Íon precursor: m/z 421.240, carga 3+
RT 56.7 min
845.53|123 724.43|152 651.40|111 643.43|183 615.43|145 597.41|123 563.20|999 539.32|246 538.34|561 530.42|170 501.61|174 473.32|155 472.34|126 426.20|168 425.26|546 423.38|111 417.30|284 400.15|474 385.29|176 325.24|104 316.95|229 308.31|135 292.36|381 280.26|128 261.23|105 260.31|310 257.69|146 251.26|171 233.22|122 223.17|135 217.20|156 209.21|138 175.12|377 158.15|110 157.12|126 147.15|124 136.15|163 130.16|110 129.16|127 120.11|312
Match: M[Oxidation]LRPPLLSYR 0.99
PTMs: oxidation on M1; Bond coverage: 7 of 9; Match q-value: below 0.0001; From protein: ribonuclease H (SPN3US_0207, G5DEV0); Neutral mass: 1260.698 Da
Peak annotations: 175.12 y1, 425.26 y3, 538.34 y4, 651.40 y5, 845.53 y7, 423.38 y7++, 501.61 y8++, 417.30 b3, 209.21 b3++, 257.69 b4++, 724.43 b6, 157.12 y1-H2O, 120.11 a1, 233.22 a2, 136.15 immonium Y, 426.20 y3 iso1, 539.32 y4 iso1

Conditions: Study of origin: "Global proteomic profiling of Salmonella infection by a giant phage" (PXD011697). The sample was obtained from Salmonella phage SPN3US. The sample: material: cells; medium: M9CA medium with glucose. The protein sample was treated with trypsin for digestion. Spectra were acquired on Orbitrap Fusion Lumos. Expect fragment mass errors of up to 0.5 m/z.